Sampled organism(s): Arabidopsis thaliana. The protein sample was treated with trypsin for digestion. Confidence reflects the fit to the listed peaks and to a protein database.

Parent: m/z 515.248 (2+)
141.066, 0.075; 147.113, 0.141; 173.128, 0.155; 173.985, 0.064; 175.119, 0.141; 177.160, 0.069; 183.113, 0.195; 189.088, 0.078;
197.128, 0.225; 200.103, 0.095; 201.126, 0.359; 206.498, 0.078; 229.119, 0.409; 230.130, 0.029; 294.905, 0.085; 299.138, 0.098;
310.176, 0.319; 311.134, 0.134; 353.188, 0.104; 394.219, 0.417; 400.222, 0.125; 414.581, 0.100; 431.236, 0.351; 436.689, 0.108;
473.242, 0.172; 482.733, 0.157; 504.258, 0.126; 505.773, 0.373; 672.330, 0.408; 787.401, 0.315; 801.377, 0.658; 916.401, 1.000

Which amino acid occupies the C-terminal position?
Lysine, symbol K.

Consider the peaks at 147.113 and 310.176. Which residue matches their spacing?
The two peaks differ by 163.063; this matches tyrosine (Y), residue mass 163.063.

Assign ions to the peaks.
* 147.113 = y1
* 200.103 = internal GAA
* 201.126 = a2
* 229.119 = b2
* 310.176 = y2
* 473.242 = y3
* 672.330 = y6
* 801.377 = y7
* 916.401 = y8

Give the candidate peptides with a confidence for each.
IDEGAAYYK (confidence 99%)

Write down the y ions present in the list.
y1, y2, y3, y6, y7 and y8.